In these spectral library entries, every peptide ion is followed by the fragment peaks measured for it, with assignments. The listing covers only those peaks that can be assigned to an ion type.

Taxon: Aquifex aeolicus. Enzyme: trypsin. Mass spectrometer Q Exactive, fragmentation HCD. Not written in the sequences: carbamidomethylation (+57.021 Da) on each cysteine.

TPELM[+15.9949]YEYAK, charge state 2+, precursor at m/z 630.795
171.112 [76] <a2>, 199.107 [68] <b2>, 200.139 [18] <y2-H2O>, 201.123 [40] <y2-NH3>, 218.149 [40] <y2>
328.150 [31] <b3>, 381.212 [42] <y3>, 548.275 [25] <y9-CH4SO^2+>, 580.269 [100] <y9^2+>, 598.796 [31] <precursor-CH4SO^2+>
673.320 [28] <y5>, 756.359 [22] <y6-CH4SO>, 820.351 [35] <y6>, 869.439 [39] <y7-CH4SO>, 933.442 [46] <y7>
998.488 [55] <y8-CH4SO>, 1062.483 [43] <y8>
Confidence: 0.99

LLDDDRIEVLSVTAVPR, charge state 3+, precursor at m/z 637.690
159.113 [8] <internal-SV-CO>, 173.128 [4] <internal-LS-CO>, 175.119 [6] <y1>, 186.124 [10] <y3^2+>, 187.108 [5] <internal-SV>
199.180 [43] <a2>, 201.124 [7] <internal-LS>, 227.175 [17] <b2>, 255.145 [12] <y2-NH3>, 272.171 [18] <y2>
342.201 [4] <b3>, 371.240 [16] <y3>, 442.277 [36] <y4>, 485.746 [10] <b8^2+>, 535.280 [7] <b9^2+>
543.325 [93] <y5>, 626.331 [4] <b11-H2O^2+>, 642.393 [31] <y6>, 670.407 [7] <y12^2+>, 727.918 [22] <y13^2+>
729.426 [69] <y7>, 785.432 [12] <y14^2+>, 833.938 [7] <y15-H2O^2+>, 834.441 [10] <y15-NH3^2+>, 841.440 [6] <b7>
842.511 [17] <y8>, 842.946 [100] <y15^2+>, 890.485 [4] <y16-H2O^2+>, 899.490 [33] <y16^2+>, 941.585 [5] <y9>
970.482 [41] <b8>, 1041.561 [8] <a9>, 1069.551 [51] <b9>, 1182.631 [12] <b10>, 1251.656 [19] <b11-H2O>
1269.669 [13] <b11>
Confidence: 0.99

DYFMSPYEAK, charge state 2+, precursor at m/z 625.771
185.093 [3] <internal-SP>, 218.150 [9] <y2>, 251.102 [100] <a2>, 261.124 [5] <internal-PY>, 279.096 [39] <b2>
293.114 [5] <internal-YE>, 329.182 [5] <y3-H2O>, 347.194 [6] <y3>, 426.164 [10] <b3>, 510.256 [4] <y4>
607.308 [37] <y5>, 676.335 [5] <y6-H2O>, 694.341 [52] <y6>, 807.377 [3] <y7-H2O>, 825.379 [37] <y7>
972.448 [37] <y8>
Confidence: 0.99